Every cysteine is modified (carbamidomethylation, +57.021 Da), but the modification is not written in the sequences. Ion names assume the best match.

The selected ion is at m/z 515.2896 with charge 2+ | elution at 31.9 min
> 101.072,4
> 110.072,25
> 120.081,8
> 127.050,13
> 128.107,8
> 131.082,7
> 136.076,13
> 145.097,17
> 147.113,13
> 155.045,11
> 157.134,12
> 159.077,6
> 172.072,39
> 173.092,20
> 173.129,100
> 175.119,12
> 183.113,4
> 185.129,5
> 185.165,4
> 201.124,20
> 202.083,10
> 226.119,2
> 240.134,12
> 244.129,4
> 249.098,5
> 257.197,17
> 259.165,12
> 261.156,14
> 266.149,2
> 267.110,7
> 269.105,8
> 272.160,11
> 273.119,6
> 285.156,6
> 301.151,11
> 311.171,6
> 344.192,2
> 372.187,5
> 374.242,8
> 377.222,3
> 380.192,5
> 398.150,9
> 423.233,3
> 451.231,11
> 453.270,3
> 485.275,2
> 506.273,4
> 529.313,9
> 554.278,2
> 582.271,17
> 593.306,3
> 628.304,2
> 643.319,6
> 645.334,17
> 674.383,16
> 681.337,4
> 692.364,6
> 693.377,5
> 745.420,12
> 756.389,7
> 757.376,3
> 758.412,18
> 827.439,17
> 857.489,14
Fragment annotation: 147.113 = y1 +K, 261.156 = y2 +N, 374.242 = y3 +L, 674.383 = y6 +SNV, 745.420 = y7 +A, 172.072 = b2 +GN, 285.156 = b3 +L, 244.129 = y2-17, 155.045 = b2-17
Sequence: GNLASNVLNK
Match confidence: 0.99
Other contenders: n/a
Modifications: none; Chemical formula: C43H76N14O15; Calculated monoisotopic mass: 1028.5615 Da; Explained intensity: 18%; Backbone bonds with an ion: 6 of 9; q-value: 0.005; Protein: Arginine--tRNA ligase (argS, S6A824); Position in protein: 97-106; Measured neutral mass: 1028.565 Da

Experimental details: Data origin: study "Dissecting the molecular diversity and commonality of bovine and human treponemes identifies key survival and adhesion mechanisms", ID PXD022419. The protein sample was treated with trypsin for digestion. Mass spectrometer: Q Exactive.